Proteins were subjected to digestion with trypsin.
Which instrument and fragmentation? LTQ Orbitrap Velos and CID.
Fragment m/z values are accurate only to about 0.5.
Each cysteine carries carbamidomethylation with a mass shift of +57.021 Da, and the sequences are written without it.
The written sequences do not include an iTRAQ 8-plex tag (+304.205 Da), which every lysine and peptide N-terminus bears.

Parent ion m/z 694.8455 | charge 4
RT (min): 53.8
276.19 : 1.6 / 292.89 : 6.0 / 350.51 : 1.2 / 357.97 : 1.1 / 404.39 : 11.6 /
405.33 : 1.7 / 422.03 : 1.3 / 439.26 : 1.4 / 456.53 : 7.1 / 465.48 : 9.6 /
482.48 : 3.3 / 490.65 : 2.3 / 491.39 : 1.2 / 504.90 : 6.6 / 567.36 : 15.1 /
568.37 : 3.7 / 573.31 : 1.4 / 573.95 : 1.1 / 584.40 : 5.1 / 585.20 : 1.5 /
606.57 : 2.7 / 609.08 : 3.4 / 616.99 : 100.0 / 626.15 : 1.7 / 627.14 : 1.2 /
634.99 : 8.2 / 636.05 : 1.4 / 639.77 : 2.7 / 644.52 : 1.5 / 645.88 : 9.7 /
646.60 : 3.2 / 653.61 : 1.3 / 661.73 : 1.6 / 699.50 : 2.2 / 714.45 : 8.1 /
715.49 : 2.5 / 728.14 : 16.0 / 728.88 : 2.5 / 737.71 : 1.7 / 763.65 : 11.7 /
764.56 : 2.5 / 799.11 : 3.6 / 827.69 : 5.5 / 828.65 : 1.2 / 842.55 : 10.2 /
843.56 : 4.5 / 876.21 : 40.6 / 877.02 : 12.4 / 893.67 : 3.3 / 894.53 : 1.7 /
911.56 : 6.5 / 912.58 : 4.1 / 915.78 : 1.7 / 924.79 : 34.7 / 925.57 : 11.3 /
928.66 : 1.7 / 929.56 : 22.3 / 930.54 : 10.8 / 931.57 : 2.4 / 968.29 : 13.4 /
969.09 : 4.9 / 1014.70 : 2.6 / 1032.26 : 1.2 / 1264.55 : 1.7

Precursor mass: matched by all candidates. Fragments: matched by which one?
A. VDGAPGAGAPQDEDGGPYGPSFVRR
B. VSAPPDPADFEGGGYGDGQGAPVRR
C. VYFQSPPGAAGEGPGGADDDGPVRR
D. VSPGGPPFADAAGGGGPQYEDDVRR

Best fit: C
Totals of matched b and y ions: 7 for A, 5 for B, 23 for C and 6 for D.

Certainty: secure, 98%
Peak identities: 292.89: y5^2+, 404.39: b1, 405.33: b1 isotope, 465.48: y8^2+ or b5^2+, 567.36: b2, 568.37: b2 isotope, 584.40: y5, 585.20: y5 isotope, 606.57: y12^2+, 616.99: y20^3+, 634.99: y13^2+, 645.88: y21^3+, 714.45: b3, 715.49: b3 isotope, 728.14: y15^2+, 763.65: y16^2+, 799.11: y17^2+, 827.69: y18^2+, 842.55: b4, 843.56: b4 isotope, 876.21: y19^2+, 924.79: y20^2+ or b17^2+, 929.56: b5 or y8, 968.29: y21^2+